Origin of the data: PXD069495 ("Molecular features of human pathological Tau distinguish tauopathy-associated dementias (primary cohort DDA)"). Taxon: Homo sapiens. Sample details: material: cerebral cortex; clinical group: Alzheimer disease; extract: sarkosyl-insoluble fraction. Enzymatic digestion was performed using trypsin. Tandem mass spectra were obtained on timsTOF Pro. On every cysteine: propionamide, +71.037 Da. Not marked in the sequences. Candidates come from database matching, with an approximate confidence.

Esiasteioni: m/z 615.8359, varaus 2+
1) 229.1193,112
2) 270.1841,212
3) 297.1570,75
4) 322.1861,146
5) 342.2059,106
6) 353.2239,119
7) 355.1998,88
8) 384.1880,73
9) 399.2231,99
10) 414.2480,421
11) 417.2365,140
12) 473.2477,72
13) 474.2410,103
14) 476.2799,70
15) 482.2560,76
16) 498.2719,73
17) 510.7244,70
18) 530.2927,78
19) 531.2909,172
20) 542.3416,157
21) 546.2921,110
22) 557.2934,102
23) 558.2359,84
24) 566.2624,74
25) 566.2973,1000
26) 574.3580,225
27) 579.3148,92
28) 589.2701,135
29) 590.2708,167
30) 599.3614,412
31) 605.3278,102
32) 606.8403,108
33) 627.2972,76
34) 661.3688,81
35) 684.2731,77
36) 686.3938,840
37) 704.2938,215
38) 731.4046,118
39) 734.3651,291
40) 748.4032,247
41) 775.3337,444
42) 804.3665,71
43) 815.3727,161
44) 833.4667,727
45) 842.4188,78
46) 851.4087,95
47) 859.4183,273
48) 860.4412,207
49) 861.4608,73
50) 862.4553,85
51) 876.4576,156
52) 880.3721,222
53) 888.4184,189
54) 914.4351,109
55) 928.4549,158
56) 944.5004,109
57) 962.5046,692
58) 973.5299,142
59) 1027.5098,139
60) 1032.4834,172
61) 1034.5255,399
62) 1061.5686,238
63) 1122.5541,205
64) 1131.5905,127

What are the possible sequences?
VPASQCGSLIGK
Confidence: 0.99
Other contenders: -

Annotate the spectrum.
355.1998: b4 | 384.1880: PASQ internal | 473.2477: y9-H2O(2+) | 482.2560: y9(2+) | 557.2934: y11-H2O(2+) | 558.2359: PASQC internal | 566.2973: y11(2+) | 574.3580: y6 | 748.4032: y7 | 859.4183: y8-NH3 | 876.4576: y8 | 914.4351: b9 | 1027.5098: b10 | 1034.5255: y10 | 1131.5905: y11

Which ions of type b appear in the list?
b4, b9 and b10.

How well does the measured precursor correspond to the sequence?
theoretical_mz=615.8292; error=+10.9 ppm.

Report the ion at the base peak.
The ion y11(2+) gives the peak at m/z 566.2973; it corresponds to the last 11 residues (PASQCGSLIGK), charge 2+.

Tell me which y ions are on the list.
y6, y7, y8, y9, y10 and y11.